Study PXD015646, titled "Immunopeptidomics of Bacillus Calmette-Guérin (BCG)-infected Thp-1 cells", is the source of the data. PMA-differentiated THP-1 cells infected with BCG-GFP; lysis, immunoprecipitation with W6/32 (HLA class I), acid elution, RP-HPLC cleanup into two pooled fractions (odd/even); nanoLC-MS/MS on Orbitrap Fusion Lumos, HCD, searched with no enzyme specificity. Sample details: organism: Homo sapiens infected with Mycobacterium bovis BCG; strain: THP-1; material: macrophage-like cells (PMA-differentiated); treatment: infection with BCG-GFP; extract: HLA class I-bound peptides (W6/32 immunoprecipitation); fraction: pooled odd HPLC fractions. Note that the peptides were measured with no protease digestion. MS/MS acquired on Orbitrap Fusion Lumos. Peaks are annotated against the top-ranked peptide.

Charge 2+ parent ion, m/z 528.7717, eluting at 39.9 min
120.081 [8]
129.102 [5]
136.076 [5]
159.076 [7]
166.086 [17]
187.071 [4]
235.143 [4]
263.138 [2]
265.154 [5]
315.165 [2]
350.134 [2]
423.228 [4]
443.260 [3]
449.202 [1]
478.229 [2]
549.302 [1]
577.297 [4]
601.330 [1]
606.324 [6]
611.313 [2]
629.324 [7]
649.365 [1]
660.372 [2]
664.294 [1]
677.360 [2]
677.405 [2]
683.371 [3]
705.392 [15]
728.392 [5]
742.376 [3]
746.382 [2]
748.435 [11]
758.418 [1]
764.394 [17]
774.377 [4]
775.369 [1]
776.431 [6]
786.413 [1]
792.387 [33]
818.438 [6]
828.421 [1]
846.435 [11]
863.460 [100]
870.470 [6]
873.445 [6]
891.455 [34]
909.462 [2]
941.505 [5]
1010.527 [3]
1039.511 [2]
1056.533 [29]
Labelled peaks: 166.086: y1 +F, 265.154: y2 +V, 742.376: y6, 870.470: y7 +K, 941.505: y8 +A, 187.071: b2 +DA, 315.165: b3 +K, 443.260: b4 +K, 629.324: b6 +GE, 792.387: b7 +Y, 891.455: b8 +V, 611.313: b6-18, 774.377: b7-18, 873.445: b8-18, 159.076: a2, 601.330: a6, 764.394: a7, 863.460: a8, 1056.533: precursor, 350.134: internal GEY, 449.202: internal GEYV, 478.229: internal KGEY, 120.081: Imm-F, 136.076: Imm-Y
Matches:
* DAKKGEYVF: almost certain, 99%
Formula: C49H73N11O15
Theoretical neutral mass: 1055.5288 Da
Precursor mass error: +0.1 ppm
Explained intensity: 74%
Backbone bonds with an ion: 7 of 8
Protein match: Helicase MOV-10 (MOV10, Q9HCE1)
Position in protein: 599-607
Measured neutral mass: 1055.529 Da